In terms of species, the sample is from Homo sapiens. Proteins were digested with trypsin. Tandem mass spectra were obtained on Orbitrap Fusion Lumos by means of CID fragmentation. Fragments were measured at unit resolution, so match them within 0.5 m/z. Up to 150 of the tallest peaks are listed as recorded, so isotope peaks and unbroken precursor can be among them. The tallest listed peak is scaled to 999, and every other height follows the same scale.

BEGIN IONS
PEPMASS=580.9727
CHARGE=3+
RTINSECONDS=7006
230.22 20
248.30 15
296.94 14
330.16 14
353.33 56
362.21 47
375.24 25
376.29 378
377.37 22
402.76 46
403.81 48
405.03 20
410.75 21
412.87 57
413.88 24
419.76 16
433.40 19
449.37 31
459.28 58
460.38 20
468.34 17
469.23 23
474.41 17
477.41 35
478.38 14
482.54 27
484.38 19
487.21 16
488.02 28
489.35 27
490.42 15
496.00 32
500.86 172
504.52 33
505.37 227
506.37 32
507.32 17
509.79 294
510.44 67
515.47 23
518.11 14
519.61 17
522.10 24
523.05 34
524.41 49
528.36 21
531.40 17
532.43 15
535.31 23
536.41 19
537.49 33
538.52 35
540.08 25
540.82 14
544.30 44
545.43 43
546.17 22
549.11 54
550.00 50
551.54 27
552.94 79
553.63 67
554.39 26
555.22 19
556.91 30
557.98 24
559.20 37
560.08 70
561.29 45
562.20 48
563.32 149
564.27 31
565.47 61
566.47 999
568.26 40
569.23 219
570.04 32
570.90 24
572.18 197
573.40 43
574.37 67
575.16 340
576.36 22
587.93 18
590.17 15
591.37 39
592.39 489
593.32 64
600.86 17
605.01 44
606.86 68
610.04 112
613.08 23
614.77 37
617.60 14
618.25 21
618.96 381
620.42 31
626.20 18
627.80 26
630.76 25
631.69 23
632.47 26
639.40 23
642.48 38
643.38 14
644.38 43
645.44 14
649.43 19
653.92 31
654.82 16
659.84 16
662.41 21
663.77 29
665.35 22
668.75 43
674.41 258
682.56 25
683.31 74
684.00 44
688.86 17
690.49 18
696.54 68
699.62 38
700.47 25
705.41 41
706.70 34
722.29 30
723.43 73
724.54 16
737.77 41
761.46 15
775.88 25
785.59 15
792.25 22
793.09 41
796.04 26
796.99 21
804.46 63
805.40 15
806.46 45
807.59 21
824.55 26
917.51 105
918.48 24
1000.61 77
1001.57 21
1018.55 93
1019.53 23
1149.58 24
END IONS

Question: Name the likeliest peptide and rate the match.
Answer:
1. (tmt)-WEVC(cam)LTMSEK(tmt) | 99%

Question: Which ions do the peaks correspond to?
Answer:
376.29: y_1
377.37: y_1 M+1
500.86: b_6-H2O++
505.37: y_2
506.37: y_2 M+1
509.79: b_6++
566.47: b_7-H2O++
592.39: y_3
593.32: y_3 M+1
610.04: b_8-H2O++
618.96: b_8++
644.38: b_3
645.44: b_3 M+1
674.41: b_9-H2O++
723.43: y_4
724.54: y_4 M+1
804.46: b_4
805.40: b_4 M+1
824.55: y_5
917.51: b_5
918.48: b_5 M+1
1018.55: b_6
1019.53: b_6 M+1
1149.58: b_7